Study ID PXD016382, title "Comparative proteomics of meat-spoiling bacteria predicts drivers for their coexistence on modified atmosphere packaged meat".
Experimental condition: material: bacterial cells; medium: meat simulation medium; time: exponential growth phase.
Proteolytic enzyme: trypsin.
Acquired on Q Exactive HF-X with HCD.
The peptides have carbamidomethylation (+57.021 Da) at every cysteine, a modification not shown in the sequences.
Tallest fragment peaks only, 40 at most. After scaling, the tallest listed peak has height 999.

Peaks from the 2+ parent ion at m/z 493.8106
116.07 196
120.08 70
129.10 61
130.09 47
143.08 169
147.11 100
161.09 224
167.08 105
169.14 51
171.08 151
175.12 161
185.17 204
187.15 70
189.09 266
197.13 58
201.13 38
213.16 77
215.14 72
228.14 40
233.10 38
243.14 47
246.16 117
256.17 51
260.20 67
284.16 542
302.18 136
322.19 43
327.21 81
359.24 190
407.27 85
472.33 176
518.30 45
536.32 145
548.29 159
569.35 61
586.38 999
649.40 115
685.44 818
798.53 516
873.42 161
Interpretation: STLVNLIAR, 0.99
PTMs: none; Theoretical neutral mass: 985.5920 Da; Neutral mass: 985.607 Da; Order not shown by the fragments: S1-T2
Ions assigned:
116.07 196 ?
120.08 70 ?
129.10 61 ?
130.09 47 ?
143.08 169 ?
147.11 100 ?
161.09 224 a2
167.08 105 ?
169.14 51 ?
171.08 151 b2-H2O
175.12 161 y1
185.17 204 internal LV-CO
187.15 70 internal TL-CO
189.09 266 b2
197.13 58 internal TL-H2O
201.13 38 ?
213.16 77 internal LV
215.14 72 internal TL
228.14 40 internal NL
233.10 38 ?
243.14 47 ?
246.16 117 y2
256.17 51 ?
260.20 67 ?
284.16 542 b3-H2O
302.18 136 b3
322.19 43 ?
327.21 81 internal LVN
359.24 190 y3
407.27 85 ?
472.33 176 y4
518.30 45 ?
536.32 145 ?
548.29 159 ?
569.35 61 y5-NH3
586.38 999 y5
649.40 115 ?
685.44 818 y6
798.53 516 y7
873.42 161 ?